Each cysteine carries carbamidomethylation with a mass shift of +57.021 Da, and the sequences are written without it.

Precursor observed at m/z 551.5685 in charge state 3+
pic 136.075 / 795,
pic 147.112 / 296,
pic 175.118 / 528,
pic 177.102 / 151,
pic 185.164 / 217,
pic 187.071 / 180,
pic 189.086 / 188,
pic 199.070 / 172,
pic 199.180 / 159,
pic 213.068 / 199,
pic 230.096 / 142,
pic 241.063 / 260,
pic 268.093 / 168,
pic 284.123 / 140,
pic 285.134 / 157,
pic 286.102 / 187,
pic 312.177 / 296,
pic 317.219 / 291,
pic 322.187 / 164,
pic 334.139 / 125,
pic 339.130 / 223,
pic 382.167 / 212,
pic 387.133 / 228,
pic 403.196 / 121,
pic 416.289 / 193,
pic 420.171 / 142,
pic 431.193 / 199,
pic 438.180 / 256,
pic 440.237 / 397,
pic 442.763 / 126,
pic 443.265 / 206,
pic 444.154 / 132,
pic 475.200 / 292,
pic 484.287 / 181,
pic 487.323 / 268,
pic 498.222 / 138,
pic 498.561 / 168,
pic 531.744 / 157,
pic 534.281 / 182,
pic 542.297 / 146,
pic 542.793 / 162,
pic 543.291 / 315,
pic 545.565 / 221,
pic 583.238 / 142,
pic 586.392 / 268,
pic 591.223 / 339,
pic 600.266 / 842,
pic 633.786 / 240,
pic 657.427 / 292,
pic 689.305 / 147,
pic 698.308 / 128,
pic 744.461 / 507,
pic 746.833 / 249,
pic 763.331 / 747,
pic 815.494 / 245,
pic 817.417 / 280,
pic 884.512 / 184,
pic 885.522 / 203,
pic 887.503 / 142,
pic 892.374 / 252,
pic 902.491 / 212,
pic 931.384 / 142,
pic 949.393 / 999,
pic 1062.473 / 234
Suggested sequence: CPEGFLGEYCQHR, confident
Modifications: only the fixed ones | Elemental formula: C70H101N21O22S2 | Monoisotopic mass: 1651.6871 Da | Precursor mass error: -2.1 ppm | Share of listed intensity explained: 56% | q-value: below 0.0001 | Observed mass: 1651.684 Da
Peak labels: 136.075 (Y immonium), 175.118 (y1), 187.071 (internal EG), 230.096 (a2), 284.123 (internal PEG), 312.177 (y2), 334.139 (internal EGF), 382.167 (y5 2+), 387.133 (b3), 431.193 (internal PEGF), 438.180 (y6-NH3 2+), 440.237 (y3), 444.154 (b4), 475.200 (y7 2+), 498.222 (y12 3+), 498.561 (y12 3+ iso1), 531.744 (y8 2+), 545.565 (prec-H2O 3+), 583.238 (y4-NH3), 591.223 (b5), 600.266 (y4), 633.786 (y10 2+), 689.305 (y11-H2O 2+), 698.308 (y11 2+), 746.833 (y12 2+), 763.331 (y5), 892.374 (y6), 931.384 (y7-H2O), 949.393 (y7), 1062.473 (y8)

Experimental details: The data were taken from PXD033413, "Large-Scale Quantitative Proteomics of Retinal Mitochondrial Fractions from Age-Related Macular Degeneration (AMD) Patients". The sample analysed here came from Homo sapiens. Experimental condition: material: retinal pigment epithelium, organelle-enriched fraction; clinical group: early AMD (Minnesota Grading System stage 2). Protein cleavage by trypsin. MS used: Orbitrap Fusion Lumos.